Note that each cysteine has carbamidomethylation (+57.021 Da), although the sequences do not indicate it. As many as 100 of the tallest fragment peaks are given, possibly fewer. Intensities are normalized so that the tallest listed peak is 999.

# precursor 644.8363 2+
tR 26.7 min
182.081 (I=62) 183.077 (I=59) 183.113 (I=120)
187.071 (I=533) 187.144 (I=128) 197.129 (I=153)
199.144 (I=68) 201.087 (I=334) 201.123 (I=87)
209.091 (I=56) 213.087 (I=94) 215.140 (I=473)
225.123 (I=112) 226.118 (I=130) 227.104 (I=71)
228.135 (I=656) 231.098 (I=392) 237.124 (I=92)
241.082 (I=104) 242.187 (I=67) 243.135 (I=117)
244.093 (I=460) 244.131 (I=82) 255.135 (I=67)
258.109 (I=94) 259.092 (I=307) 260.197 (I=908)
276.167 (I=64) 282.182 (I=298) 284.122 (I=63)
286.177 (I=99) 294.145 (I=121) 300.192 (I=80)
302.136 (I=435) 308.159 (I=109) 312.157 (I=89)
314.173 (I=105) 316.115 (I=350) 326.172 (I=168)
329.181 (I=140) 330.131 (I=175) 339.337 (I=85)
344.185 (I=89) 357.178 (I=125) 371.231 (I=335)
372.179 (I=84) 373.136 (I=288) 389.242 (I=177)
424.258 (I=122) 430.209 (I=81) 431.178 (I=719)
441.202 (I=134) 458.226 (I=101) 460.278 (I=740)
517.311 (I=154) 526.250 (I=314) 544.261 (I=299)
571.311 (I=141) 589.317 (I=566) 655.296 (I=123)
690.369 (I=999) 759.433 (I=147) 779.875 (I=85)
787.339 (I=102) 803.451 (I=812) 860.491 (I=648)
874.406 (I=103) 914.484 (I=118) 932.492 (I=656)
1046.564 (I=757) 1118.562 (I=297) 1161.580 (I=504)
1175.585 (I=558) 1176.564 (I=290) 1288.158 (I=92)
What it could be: {"LGGEELTEAEIK": "very strong"}
PTMs: none; Intensity explained: 54%; Termini: one end was not made by the enzyme; Stretches of unproven order: I11-K12
Ions assigned: 260.197 = y2, 389.242 = y3, 460.278 = y4, 589.317 = y5, 690.369 = y6, 803.451 = y7, 932.492 = y8, 1118.562 = y10, 1175.585 = y11, 228.135 = b3, 357.178 = b4, 242.187 = y2-H2O, 371.231 = y3-H2O, 571.311 = y5-H2O, 914.484 = y8-H2O, 329.181 = a4, 244.093 = internal GGE, 302.136 = internal TEA, 314.173 = internal AEI, 316.115 = internal GEE, 326.172 = internal ELT-H2O, 330.131 = internal EAE, 344.185 = internal ELT, 372.179 = internal EEL, 373.136 = internal GGEE, 431.178 = internal TEAE

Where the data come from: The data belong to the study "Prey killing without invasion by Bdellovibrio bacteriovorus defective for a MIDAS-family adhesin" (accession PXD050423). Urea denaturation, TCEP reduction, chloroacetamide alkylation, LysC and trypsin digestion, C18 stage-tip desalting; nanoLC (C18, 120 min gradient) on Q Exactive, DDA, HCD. Sample conditions: organism: Escherichia coli prey with Bdellovibrio bacteriovorus predator; strain: B. bacteriovorus HD100 Δbd0875 on E. coli S17-1; material: empty bdelloplasts enriched by Percoll gradient; genotype: predator deletion of bd0875 (MIDAS adhesin). Cleavage enzyme: trypsin. Instrument and fragmentation method: Q Exactive, HCD.